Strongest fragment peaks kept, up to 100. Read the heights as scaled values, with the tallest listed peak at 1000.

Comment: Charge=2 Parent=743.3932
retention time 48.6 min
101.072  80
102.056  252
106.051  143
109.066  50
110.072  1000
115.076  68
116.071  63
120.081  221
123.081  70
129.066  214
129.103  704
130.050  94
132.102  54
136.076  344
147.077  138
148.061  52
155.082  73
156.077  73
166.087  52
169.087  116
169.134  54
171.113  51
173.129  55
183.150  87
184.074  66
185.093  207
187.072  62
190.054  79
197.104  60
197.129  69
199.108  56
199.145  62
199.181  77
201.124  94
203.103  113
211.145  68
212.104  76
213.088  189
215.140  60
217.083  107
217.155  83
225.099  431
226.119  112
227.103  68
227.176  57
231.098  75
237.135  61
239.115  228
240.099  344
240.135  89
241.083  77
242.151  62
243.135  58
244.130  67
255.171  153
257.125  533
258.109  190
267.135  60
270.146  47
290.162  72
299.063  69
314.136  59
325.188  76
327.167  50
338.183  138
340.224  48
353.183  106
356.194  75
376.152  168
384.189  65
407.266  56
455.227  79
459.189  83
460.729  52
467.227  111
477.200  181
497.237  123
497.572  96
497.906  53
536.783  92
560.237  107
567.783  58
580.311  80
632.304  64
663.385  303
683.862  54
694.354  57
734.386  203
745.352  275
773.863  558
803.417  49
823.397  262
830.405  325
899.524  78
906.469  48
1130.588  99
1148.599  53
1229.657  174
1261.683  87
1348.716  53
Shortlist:
* HSIELNEPPLVHT (confidence 99%)
Theoretical neutral mass: 1484.7623 Da; Mass error: +6.4 ppm; Matched intensity: 33%; Bonds covered: 11 of 12; Protein match: Proteasome subunit beta type-6 (Psmb6, Q60692); Protein positions: 99-111; Taxon: Mus musculus; Observed mass: 1484.772 Da; Order not fixed by the main ion series: P9-L10
Interpreted peaks: 102.056 y1-H2O+, 110.072 imm(H), 197.104 a2+, 225.099 b2+, 239.115 y2-H2O+, 257.125 y2+, 338.183 b3+, 356.194 y3+, 407.266 internal PPLV, 460.729 b8++, 467.227 b4+, 580.311 b5+, 663.385 y6+, 683.862 b12++, 694.354 b6+, 734.386 p-H2O++, 823.397 b7+, 906.469 y8+, 1130.588 b10+, 1148.599 y10+, 1229.657 b11+, 1261.683 y11+, 1348.716 y12+

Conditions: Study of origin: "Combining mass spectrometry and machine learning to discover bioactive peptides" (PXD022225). The biological material was derived from Mus musculus. Conditions of this sample: material: brain; strain: C57BL/KS; genotype: Lepr db/+; health: lean control; time: age 15 weeks. Measurement was carried out with no protease digestion. Fragmentation type: HCD.